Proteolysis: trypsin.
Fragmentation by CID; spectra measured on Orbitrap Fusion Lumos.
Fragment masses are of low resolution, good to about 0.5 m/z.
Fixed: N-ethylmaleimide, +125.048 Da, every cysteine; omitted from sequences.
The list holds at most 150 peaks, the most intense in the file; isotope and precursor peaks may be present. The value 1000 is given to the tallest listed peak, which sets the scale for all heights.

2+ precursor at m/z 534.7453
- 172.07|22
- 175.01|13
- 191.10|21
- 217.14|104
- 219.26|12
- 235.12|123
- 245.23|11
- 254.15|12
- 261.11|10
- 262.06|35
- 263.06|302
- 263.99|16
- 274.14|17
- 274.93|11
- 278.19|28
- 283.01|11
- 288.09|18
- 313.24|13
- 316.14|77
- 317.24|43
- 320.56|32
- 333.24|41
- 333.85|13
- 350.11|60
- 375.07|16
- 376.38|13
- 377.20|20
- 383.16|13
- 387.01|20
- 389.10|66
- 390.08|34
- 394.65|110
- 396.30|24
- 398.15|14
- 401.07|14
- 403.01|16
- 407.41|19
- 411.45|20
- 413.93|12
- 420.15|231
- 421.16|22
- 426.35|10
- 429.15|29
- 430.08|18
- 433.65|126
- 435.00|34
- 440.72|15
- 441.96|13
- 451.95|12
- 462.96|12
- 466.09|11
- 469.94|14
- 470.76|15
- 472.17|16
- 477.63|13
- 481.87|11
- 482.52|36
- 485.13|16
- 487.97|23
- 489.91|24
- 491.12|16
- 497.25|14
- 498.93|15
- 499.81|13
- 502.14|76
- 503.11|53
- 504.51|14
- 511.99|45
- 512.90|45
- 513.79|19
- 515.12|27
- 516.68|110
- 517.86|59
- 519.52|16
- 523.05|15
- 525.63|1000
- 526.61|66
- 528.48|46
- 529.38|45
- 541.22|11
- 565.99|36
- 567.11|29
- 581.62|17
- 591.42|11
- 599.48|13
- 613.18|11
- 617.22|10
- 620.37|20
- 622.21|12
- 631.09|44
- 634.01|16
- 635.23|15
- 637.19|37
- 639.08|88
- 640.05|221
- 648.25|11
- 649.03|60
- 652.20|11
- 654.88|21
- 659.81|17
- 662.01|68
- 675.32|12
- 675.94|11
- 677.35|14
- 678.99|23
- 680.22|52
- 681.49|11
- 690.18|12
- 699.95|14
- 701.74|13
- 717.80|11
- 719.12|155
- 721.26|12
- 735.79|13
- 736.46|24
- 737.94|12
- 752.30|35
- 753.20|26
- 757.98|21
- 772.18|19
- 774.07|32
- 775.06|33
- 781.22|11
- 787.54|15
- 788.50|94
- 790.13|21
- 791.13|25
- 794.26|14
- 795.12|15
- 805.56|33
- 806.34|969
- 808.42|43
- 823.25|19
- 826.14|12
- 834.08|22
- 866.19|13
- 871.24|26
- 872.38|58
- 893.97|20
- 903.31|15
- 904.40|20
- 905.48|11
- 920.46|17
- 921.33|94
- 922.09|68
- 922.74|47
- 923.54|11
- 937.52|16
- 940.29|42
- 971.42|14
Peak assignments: 262.06 [y2], 333.24 [y3], 420.15 [y4], 806.34 [y8], 921.33 [y9], 263.06 [b2], 350.11 [b3], 515.12 [y5-H2O], 394.65 [y8-H2O++], 389.10 [b4-H2O], 631.09 [b6-H2O], 235.12 [a2], 719.12 [y7 or b7-NH3], 525.63 [prec-H2O++], 421.16 [y4 M+1]
Putative peptide: FDSGEISADK (almost certain)
Modified residues: none
Molecular formula: C45H69N11O19
Calculated mass: 1067.4771 Da
Explained intensity: 47%
Bond coverage: 6 of 9
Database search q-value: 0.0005
Order not fixed by the main ion series: G4-I6, D9-K10